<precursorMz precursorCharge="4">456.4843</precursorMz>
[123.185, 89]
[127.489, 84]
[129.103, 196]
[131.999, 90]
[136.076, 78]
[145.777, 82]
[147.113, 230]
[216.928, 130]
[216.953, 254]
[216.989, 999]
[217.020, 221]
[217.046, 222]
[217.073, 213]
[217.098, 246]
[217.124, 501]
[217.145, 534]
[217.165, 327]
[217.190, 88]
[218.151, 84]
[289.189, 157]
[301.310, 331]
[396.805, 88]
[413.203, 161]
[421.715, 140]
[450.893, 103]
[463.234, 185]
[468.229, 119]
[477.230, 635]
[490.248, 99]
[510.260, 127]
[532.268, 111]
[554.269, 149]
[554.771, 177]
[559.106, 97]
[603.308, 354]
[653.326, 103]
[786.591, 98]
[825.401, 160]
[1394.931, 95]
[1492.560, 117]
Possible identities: {"SSRHTQGAQPGLADQAAK": "99%"}
Molecular formula: C74H123N27O27; Precursor error: -0.0 ppm; Intensity explained: 31%; Source protein: SRC kinase signaling inhibitor 1 (Srcin1, Q9QWI6); Precursor neutral mass: 1821.908 Da
Fragment assignments:
| m/z | ion |
|---|---|
| 129.10 | y1-H2O |
| 147.11 | y1 |
| 218.15 | y2 |
| 289.19 | y3 |
| 413.20 | b8++ |
| 468.23 | b4 |
| 477.23 | b9++ |
| 532.27 | y5 |
| 554.27 | b11++ |
| 554.77 | b11++ 13C |
| 603.31 | y6 |
| 825.40 | b8 |

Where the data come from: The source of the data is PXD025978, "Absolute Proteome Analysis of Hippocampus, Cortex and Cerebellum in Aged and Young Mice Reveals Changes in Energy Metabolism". Organism: Mus musculus. Sample conditions: strain: C57BL/10J; extract: SDS lysate, MED FASP LysC and trypsin digest. The proteins had been digested by trypsin. Which instrument and fragmentation? Q Exactive HF and HCD.